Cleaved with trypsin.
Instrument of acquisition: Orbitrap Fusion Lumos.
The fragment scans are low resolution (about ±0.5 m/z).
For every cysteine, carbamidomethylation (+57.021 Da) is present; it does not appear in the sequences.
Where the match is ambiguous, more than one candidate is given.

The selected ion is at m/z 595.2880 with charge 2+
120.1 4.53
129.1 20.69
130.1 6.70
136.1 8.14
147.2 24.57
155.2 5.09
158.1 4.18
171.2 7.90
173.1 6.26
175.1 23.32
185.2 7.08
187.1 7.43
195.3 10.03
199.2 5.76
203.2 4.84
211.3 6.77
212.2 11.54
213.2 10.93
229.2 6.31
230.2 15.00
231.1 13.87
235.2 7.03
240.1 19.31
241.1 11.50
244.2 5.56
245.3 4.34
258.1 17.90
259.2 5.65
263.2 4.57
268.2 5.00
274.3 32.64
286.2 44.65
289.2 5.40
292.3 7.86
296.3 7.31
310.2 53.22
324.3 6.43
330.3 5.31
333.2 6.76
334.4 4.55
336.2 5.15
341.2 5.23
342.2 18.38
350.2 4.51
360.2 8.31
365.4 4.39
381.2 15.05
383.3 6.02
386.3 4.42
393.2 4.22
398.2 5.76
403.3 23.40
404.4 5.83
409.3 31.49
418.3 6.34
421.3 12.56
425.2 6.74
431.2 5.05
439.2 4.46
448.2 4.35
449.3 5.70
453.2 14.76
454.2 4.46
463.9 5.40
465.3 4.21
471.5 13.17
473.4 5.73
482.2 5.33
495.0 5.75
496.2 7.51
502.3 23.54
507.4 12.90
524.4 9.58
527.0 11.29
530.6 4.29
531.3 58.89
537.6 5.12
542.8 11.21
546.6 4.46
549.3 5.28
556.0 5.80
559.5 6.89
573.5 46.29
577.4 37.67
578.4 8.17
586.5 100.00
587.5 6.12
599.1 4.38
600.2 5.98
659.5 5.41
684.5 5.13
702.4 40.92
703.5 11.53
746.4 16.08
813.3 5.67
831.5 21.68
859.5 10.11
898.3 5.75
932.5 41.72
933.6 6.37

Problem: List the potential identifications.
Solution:
1. QETEEAVEVR (99%)

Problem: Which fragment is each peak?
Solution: 158.1 y1-NH3, 175.1 y1, 230.2 a2, 240.1 b2-H2O, 258.1 b2, 274.3 y2, 341.2 b3-H2O, 342.2 b3-NH3, 403.3 y3, 404.4 y3 M+1, 502.3 y4, 531.3 y9++, 573.5 y5, 586.5 prec-H2O++, 600.2 b5-NH3, 684.5 y6-H2O, 702.4 y6, 703.5 y6 M+1, 831.5 y7, 932.5 y8, 933.6 y8 M+1

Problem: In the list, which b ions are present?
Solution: b2.

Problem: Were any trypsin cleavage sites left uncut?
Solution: No site was missed.